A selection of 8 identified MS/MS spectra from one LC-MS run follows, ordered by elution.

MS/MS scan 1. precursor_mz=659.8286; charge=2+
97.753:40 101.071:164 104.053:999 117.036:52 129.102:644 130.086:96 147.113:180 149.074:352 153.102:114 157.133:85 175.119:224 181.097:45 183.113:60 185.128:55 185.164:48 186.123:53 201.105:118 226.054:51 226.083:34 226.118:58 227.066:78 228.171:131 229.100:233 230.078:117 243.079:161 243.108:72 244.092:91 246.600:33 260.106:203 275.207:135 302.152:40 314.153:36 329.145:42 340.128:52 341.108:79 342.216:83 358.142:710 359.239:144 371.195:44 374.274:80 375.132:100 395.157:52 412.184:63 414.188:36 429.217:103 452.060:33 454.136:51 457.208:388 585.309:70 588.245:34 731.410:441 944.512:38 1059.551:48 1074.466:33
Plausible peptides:
* MQDNVPMEVKK (firm, 99%)
Explained intensity: 60%
Peak annotations:
97.753 40 unknown
101.071 164 imm Q
104.053 999 imm M
117.036 52 unknown
129.102 644 y1-H2O
130.086 96 y1-NH3
147.113 180 y1
149.074 352 unknown
153.102 114 unknown
157.133 85 unknown
175.119 224 unknown
181.097 45 unknown
183.113 60 unknown
185.128 55 unknown
185.164 48 unknown
186.123 53 unknown
201.105 118 unknown
226.054 51 unknown
226.083 34 unknown
226.118 58 unknown
227.066 78 unknown
228.171 131 unknown
229.100 233 unknown
230.078 117 unknown
243.079 161 b2-NH3
243.108 72 unknown
244.092 91 unknown
246.600 33 unknown
260.106 203 b2
275.207 135 y2
302.152 40 unknown
314.153 36 unknown
329.145 42 internal DNV
340.128 52 unknown
341.108 79 unknown
342.216 83 unknown
358.142 710 internal PME
359.239 144 unknown
371.195 44 unknown
374.274 80 y3
375.132 100 b3
395.157 52 unknown
412.184 63 unknown
414.188 36 unknown
429.217 103 unknown
452.060 33 unknown
454.136 51 unknown
457.208 388 internal VPME
585.309 70 y10-H2O++
588.245 34 b5
731.410 441 y6
944.512 38 y8
1059.551 48 y9
1074.466 33 unknown

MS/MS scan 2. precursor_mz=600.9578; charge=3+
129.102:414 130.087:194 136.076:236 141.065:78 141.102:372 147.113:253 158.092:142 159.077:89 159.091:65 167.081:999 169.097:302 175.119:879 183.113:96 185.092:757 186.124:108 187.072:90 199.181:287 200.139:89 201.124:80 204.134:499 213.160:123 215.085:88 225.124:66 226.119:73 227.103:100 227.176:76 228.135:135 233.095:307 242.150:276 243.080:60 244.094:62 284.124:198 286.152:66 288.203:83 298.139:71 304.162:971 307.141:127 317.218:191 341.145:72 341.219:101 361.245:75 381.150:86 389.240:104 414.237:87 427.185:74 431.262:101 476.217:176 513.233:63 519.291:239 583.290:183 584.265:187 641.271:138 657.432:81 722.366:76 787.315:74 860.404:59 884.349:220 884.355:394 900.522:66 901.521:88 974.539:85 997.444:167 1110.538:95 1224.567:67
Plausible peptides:
* EMPADGYHGADIINIGK (firm, 99%)
Explained intensity: 24%
Peak annotations:
129.102 414 y1-H2O
130.087 194 y1-NH3
136.076 236 imm Y
141.065 78 unknown
141.102 372 unknown
147.113 253 y1
158.092 142 unknown
159.077 89 unknown
159.091 65 unknown
167.081 999 unknown
169.097 302 unknown
175.119 879 unknown
183.113 96 unknown
185.092 757 unknown
186.124 108 y2-H2O
187.072 90 unknown
199.181 287 unknown
200.139 89 unknown
201.124 80 unknown
204.134 499 y2
213.160 123 unknown
215.085 88 unknown
225.124 66 unknown
226.119 73 unknown
227.103 100 unknown
227.176 76 unknown
228.135 135 unknown
233.095 307 a2
242.150 276 unknown
243.080 60 b2-H2O
244.094 62 unknown
284.124 198 unknown
286.152 66 unknown
288.203 83 unknown
298.139 71 unknown
304.162 971 unknown
307.141 127 unknown
317.218 191 y3
341.145 72 unknown
341.219 101 unknown
361.245 75 unknown
381.150 86 unknown
389.240 104 unknown
414.237 87 y4-NH3
427.185 74 unknown
431.262 101 y4
476.217 176 unknown
513.233 63 unknown
519.291 239 y10++
583.290 183 unknown
584.265 187 unknown
641.271 138 unknown
657.432 81 y6
722.366 76 y14++
787.315 74 unknown
860.404 59 unknown
884.349 220 unknown
884.355 394 unknown
900.522 66 y9
901.521 88 unknown
974.539 85 unknown
997.444 167 unknown
1110.538 95 unknown
1224.567 67 unknown

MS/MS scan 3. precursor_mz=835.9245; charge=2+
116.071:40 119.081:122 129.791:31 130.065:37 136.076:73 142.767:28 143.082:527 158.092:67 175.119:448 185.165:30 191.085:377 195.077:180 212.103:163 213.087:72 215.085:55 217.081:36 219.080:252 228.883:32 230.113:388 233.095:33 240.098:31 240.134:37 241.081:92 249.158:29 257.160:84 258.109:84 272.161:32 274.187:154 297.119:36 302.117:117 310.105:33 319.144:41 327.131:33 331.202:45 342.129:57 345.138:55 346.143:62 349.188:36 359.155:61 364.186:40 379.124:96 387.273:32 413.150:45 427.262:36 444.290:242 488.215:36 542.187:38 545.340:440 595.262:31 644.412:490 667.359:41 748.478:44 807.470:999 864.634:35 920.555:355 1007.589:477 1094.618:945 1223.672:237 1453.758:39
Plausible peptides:
* SMTQESSLYVTGIVR (firm, 99%)
Explained intensity: 78%
Peak annotations:
116.071 40 unknown
119.081 122 unknown
129.791 31 unknown
130.065 37 unknown
136.076 73 imm Y
142.767 28 unknown
143.082 527 unknown
158.092 67 y1-NH3
175.119 448 y1
185.165 30 unknown
191.085 377 a2
195.077 180 unknown
212.103 163 internal TQ-H2O
213.087 72 unknown
215.085 55 internal MT-H2O
217.081 36 internal ES
219.080 252 b2
228.883 32 unknown
230.113 388 internal TQ
233.095 33 internal MT
240.098 31 internal QE-H2O
240.134 37 unknown
241.081 92 unknown
249.158 29 unknown
257.160 84 y2-NH3
258.109 84 internal QE
272.161 32 internal TGI
274.187 154 y2
297.119 36 unknown
302.117 117 b3-H2O
310.105 33 unknown
319.144 41 unknown
327.131 33 internal QES-H2O
331.202 45 unknown
342.129 57 unknown
345.138 55 internal QES
346.143 62 unknown
349.188 36 unknown
359.155 61 internal TQE
364.186 40 internal SLY
379.124 96 unknown
387.273 32 y3
413.150 45 unknown
427.262 36 y4-NH3
444.290 242 y4
488.215 36 unknown
542.187 38 unknown
545.340 440 y5
595.262 31 unknown
644.412 490 y6
667.359 41 y12-H2O++
748.478 44 unknown
807.470 999 y7
864.634 35 unknown
920.555 355 y8
1007.589 477 y9
1094.618 945 y10
1223.672 237 y11
1453.758 39 unknown

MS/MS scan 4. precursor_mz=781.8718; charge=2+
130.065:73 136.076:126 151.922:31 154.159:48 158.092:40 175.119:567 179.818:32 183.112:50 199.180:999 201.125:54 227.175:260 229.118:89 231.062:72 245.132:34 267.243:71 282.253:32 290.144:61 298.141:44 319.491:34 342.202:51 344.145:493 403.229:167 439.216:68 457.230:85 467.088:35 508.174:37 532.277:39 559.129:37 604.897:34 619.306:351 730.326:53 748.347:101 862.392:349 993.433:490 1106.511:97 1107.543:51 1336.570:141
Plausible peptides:
* LIDDLMNESEIDR (firm, 99%)
Explained intensity: 85%
Peak annotations:
130.065 73 unknown
136.076 126 unknown
151.922 31 unknown
154.159 48 unknown
158.092 40 y1-NH3
175.119 567 y1
179.818 32 unknown
183.112 50 unknown
199.180 999 a2
201.125 54 internal ID-CO
227.175 260 b2
229.118 89 internal ID
231.062 72 internal DD
245.132 34 internal LM
267.243 71 unknown
282.253 32 unknown
290.144 61 y2
298.141 44 unknown
319.491 34 unknown
342.202 51 b3
344.145 493 internal IDD
403.229 167 y3
439.216 68 b4-H2O
457.230 85 b4
467.088 35 unknown
508.174 37 unknown
532.277 39 y4
559.129 37 unknown
604.897 34 unknown
619.306 351 y5
730.326 53 unknown
748.347 101 y6
862.392 349 y7
993.433 490 y8
1106.511 97 y9
1107.543 51 unknown
1336.570 141 y11

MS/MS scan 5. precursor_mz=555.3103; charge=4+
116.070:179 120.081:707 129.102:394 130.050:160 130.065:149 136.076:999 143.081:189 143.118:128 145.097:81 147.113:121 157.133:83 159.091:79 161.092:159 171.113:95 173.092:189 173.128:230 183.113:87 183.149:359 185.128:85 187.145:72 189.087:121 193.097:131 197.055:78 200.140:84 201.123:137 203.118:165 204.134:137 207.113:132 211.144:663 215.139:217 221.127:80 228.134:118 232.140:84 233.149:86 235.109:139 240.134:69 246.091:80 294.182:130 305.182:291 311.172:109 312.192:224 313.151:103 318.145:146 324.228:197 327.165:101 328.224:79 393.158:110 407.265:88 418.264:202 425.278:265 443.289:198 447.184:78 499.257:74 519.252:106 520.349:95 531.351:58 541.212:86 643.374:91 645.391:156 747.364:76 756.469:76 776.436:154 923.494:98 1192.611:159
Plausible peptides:
* PITPEFIKNM[+15.9949]SEGVKILGTK (good, 85%)
Explained intensity: 33%
Peak annotations:
116.070 179 y2-NH3++
120.081 707 imm F
129.102 394 y1-H2O
130.050 160 unknown
130.065 149 unknown
136.076 999 unknown
143.081 189 unknown
143.118 128 unknown
145.097 81 unknown
147.113 121 y1
157.133 83 unknown
159.091 79 unknown
161.092 159 unknown
171.113 95 unknown
173.092 189 unknown
173.128 230 unknown
183.113 87 unknown
183.149 359 a2
185.128 85 unknown
187.145 72 unknown
189.087 121 unknown
193.097 131 unknown
197.055 78 unknown
200.140 84 unknown
201.123 137 y4-NH3++
203.118 165 unknown
204.134 137 unknown
207.113 132 unknown
211.144 663 b2
215.139 217 unknown
221.127 80 unknown
228.134 118 unknown
232.140 84 unknown
233.149 86 unknown
235.109 139 unknown
240.134 69 unknown
246.091 80 unknown
294.182 130 b3-H2O
305.182 291 y3
311.172 109 unknown
312.192 224 b3
313.151 103 unknown
318.145 146 unknown
324.228 197 unknown
327.165 101 unknown
328.224 79 unknown
393.158 110 unknown
407.265 88 unknown
418.264 202 y4
425.278 265 unknown
443.289 198 unknown
447.184 78 unknown
499.257 74 unknown
519.252 106 unknown
520.349 95 unknown
531.351 58 y5
541.212 86 unknown
643.374 91 unknown
645.391 156 unknown
747.364 76 unknown
756.469 76 unknown
776.436 154 unknown
923.494 98 unknown
1192.611 159 unknown

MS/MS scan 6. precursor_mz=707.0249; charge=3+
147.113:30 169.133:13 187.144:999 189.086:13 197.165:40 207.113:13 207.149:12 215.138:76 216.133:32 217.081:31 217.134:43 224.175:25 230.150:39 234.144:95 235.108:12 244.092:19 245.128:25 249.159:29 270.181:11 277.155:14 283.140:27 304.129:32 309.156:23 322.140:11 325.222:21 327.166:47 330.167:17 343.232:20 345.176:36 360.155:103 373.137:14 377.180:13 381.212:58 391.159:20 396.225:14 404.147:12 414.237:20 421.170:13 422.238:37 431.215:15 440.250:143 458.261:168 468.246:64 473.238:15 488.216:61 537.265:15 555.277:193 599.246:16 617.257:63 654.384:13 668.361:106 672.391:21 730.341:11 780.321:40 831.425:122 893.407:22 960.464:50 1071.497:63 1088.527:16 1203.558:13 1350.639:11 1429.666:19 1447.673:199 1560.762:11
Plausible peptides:
* TIDTKLPFDQEYISSFSK (firm, 99%)
Explained intensity: 88%
Peak annotations:
147.113 30 y1
169.133 13 unknown
187.144 999 a2
189.086 13 internal DT-CO
197.165 40 unknown
207.113 13 internal SF-CO
207.149 12 unknown
215.138 76 b2
216.133 32 y2-H2O
217.081 31 internal DT
217.134 43 internal PF-CO
224.175 25 unknown
230.150 39 internal TK
234.144 95 y2
235.108 12 internal SF
244.092 19 internal DQ
245.128 25 internal PF
249.159 29 internal YI-CO
270.181 11 unknown
277.155 14 internal YI
283.140 27 unknown
304.129 32 internal SSF-H2O
309.156 23 unknown
322.140 11 internal SSF
325.222 21 internal TKL-H2O
327.166 47 internal DTK-H2O
330.167 17 b3
343.232 20 internal TKL
345.176 36 internal DTK
360.155 103 internal PFD
373.137 14 internal DQE
377.180 13 unknown
381.212 58 y3
391.159 20 internal FDQ
396.225 14 unknown
404.147 12 unknown
414.237 20 unknown
421.170 13 internal QEY
422.238 37 unknown
431.215 15 b4
440.250 143 unknown
458.261 168 internal IDTK
468.246 64 y4
473.238 15 internal LPFD
488.216 61 internal PFDQ
537.265 15 y5-H2O
555.277 193 y5
599.246 16 unknown
617.257 63 internal PFDQE
654.384 13 b6-H2O
668.361 106 y6
672.391 21 b6
730.341 11 unknown
780.321 40 internal PFDQEY
831.425 122 y7
893.407 22 unknown
960.464 50 y8
1071.497 63 y9-NH3
1088.527 16 y9
1203.558 13 y10
1350.639 11 y11
1429.666 19 y12-H2O
1447.673 199 y12
1560.762 11 y13

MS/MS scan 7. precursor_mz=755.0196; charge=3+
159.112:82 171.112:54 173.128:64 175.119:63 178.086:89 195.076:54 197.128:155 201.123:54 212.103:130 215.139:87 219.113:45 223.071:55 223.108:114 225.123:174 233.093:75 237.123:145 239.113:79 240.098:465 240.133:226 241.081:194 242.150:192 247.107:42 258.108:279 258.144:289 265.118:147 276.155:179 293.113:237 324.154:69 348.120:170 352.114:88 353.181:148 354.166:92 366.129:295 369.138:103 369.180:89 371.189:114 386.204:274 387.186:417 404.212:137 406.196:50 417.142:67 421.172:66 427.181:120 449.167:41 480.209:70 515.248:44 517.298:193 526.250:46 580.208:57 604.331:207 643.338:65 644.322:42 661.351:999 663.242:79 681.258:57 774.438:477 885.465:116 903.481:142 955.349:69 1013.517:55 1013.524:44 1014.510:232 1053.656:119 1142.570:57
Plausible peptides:
* YSDMTTYELQQEIGSLQEK (good, 90%)
Explained intensity: 69%
Peak annotations:
159.112 82 unknown
171.112 54 internal IG
173.128 64 internal SL-CO
175.119 63 unknown
178.086 89 unknown
195.076 54 unknown
197.128 155 unknown
201.123 54 internal SL
212.103 130 unknown
215.139 87 unknown
219.113 45 unknown
223.071 55 unknown
223.108 114 a2
225.123 174 unknown
233.093 75 b2-H2O
237.123 145 internal TY-CO
239.113 79 unknown
240.098 465 internal QE-H2O
240.133 226 unknown
241.081 194 unknown
242.150 192 internal LQ
247.107 42 internal TY-H2O
258.108 279 internal QE
258.144 289 y2-H2O
265.118 147 internal TY
276.155 179 y2
293.113 237 internal YE
324.154 69 unknown
348.120 170 b3-H2O
352.114 88 unknown
353.181 148 unknown
354.166 92 unknown
366.129 295 b3
369.138 103 unknown
369.180 89 unknown
371.189 114 unknown
386.204 274 y3-H2O
387.186 417 y3-NH3
404.212 137 y3
406.196 50 internal YEL
417.142 67 unknown
421.172 66 unknown
427.181 120 unknown
449.167 41 internal DMTT
480.209 70 unknown
515.248 44 unknown
517.298 193 y4
526.250 46 unknown
580.208 57 b5-H2O
604.331 207 y5
643.338 65 y6-H2O
644.322 42 y6-NH3
661.351 999 y6
663.242 79 unknown
681.258 57 b6-H2O
774.438 477 y7
885.465 116 y8-H2O
903.481 142 y8
955.349 69 unknown
1013.517 55 unknown
1013.524 44 y9-H2O
1014.510 232 y9-NH3
1053.656 119 unknown
1142.570 57 y10-NH3

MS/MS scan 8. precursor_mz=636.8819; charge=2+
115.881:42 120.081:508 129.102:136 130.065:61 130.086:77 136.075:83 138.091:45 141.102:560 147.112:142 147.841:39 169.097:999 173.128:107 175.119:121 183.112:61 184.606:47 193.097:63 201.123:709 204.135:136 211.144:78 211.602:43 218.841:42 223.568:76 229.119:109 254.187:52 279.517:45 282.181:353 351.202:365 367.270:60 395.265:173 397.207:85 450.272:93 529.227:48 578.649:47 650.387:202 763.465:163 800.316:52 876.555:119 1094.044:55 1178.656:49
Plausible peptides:
* DLPAILVTVFGK (firm, 99%)
Explained intensity: 80%
Peak annotations:
115.881 42 unknown
120.081 508 imm F
129.102 136 y1-H2O
130.065 61 unknown
130.086 77 y1-NH3
136.075 83 unknown
138.091 45 unknown
141.102 560 internal PA-CO
147.112 142 y1
147.841 39 unknown
169.097 999 internal PA
173.128 107 unknown
175.119 121 unknown
183.112 61 unknown
184.606 47 unknown
193.097 63 unknown
201.123 709 a2
204.135 136 y2
211.144 78 internal LP
211.602 43 unknown
218.841 42 unknown
223.568 76 unknown
229.119 109 b2
254.187 52 unknown
279.517 45 unknown
282.181 353 internal LPA
351.202 365 y3
367.270 60 unknown
395.265 173 internal LPAI
397.207 85 b4
450.272 93 y4
529.227 48 unknown
578.649 47 unknown
650.387 202 y6
763.465 163 y7
800.316 52 unknown
876.555 119 y8
1094.044 55 unknown
1178.656 49 unknown

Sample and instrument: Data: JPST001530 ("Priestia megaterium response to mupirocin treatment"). Organism of origin: Priestia megaterium NBRC 15308 = ATCC 14581. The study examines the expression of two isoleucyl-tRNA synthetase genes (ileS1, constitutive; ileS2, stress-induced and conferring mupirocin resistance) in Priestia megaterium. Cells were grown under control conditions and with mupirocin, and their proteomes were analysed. Conditions of this sample: strain: NBRC 15308 (ATCC 14581). Cleaved with trypsin. The instrument used was Q Exactive.